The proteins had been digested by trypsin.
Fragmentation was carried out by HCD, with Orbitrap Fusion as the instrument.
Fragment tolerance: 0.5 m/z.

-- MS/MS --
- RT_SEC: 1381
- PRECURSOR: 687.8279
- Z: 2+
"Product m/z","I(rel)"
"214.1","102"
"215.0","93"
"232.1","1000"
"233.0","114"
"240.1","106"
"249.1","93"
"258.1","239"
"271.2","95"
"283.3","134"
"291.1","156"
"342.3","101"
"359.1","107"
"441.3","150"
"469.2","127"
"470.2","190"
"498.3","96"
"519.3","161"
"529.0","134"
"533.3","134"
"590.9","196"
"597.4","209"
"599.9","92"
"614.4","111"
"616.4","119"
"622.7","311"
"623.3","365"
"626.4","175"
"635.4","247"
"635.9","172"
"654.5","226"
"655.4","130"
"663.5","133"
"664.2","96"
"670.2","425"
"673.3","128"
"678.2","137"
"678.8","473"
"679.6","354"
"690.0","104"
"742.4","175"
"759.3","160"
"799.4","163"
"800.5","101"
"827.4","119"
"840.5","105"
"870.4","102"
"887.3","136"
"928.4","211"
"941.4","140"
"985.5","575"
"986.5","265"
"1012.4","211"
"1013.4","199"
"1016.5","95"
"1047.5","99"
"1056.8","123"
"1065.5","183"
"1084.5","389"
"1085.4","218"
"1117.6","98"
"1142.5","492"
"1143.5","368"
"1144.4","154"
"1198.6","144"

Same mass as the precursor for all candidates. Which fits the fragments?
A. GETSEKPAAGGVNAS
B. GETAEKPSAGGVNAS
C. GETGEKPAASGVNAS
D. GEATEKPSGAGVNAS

Answer: D, GEATEKPSGAGVNAS. How many b and y ions match? 8 for A, 13 for B, 7 for C and 15 for D.

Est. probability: 99%
Peak assignments:
240.1: b3-H2O+
258.1: b3+
291.1: y3+
359.1: b4+
470.2: b5-H2O+
616.4: b6+
678.8: p-H2O++
759.3: y9+
840.5: b9-NH3+
870.4: y10-NH3+
887.3: y10+
928.4: b10+
985.5: b11+
986.5: b11+ iso1
1016.5: y11+
1084.5: b12+
1085.4: b12+ iso1
1117.6: y12+
1198.6: b13+